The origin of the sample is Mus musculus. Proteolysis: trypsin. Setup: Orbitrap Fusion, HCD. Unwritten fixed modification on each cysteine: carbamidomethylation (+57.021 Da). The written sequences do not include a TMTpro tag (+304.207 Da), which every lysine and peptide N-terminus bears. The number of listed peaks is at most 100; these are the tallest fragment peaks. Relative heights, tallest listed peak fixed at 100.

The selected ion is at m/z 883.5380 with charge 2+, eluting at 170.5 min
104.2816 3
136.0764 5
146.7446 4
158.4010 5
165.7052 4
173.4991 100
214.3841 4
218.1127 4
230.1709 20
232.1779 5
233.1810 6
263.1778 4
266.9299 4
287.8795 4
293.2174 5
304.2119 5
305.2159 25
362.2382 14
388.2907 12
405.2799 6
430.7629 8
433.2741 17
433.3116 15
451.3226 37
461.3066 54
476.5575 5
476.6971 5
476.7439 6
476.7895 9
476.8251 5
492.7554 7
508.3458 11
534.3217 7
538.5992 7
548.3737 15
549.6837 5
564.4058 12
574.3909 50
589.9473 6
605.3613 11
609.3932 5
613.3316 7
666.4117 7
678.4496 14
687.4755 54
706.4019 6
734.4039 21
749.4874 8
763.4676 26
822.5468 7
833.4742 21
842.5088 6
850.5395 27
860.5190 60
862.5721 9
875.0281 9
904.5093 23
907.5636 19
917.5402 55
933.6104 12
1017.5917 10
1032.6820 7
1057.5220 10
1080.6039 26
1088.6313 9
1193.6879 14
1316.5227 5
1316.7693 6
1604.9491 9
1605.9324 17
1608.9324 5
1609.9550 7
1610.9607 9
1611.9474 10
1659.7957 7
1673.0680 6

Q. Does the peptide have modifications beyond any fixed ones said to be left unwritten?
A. Nope.

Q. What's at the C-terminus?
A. Lysine, i.e. K.

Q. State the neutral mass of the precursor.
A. Mass (neutral) 1765.061 Da, computed as (m/z − 1.00728) × 2.

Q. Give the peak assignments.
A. 305.2159 cleaved tag, 405.2799 a1, 433.2741 b1, 433.3116 y1-H2O, 451.3226 y1, 534.3217 b2, 564.4058 y2, 605.3613 b3, 678.4496 y3, 734.4039 b4, 749.4874 y4, 833.4742 b5, 862.5721 y5, 875.0281 p-NH3++, 904.5093 b6, 933.6104 y6, 1017.5917 b7, 1032.6820 y7, 1088.6313 b8, 1316.7693 y10-NH3

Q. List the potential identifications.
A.
- QTAEVALANLK | very high